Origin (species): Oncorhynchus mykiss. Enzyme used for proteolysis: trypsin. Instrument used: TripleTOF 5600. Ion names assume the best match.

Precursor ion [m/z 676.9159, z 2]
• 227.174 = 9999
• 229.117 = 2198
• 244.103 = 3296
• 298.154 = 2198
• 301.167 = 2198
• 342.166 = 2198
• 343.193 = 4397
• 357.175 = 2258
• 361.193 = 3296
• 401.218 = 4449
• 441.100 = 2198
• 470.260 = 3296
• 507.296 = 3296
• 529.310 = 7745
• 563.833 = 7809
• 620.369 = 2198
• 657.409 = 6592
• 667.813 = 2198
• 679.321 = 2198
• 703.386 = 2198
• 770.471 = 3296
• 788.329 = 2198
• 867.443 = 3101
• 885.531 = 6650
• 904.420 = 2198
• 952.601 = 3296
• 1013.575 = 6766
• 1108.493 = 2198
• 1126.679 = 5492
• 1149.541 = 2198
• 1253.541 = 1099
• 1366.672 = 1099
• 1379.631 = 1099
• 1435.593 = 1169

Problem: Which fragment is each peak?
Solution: b2 at 227.174 | y9++ at 563.833 | y4 at 529.310 | y8 at 1013.575 | y7 at 885.531 | y5 at 657.409 | y9 at 1126.679 | y3 at 401.218 | internal LLQD at 470.260 | y8++ at 507.296 | b8 at 952.601 | internal LQD at 357.175 | internal DI at 229.117 | y10++ at 620.369

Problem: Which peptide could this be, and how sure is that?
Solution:
  ILLQDIKKPER (prob. 99%)

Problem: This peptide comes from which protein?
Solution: Ferritin (LOC118937703, A0A8K9XIK0), residues 83 to 93; it is shared, with other genes numbering 12.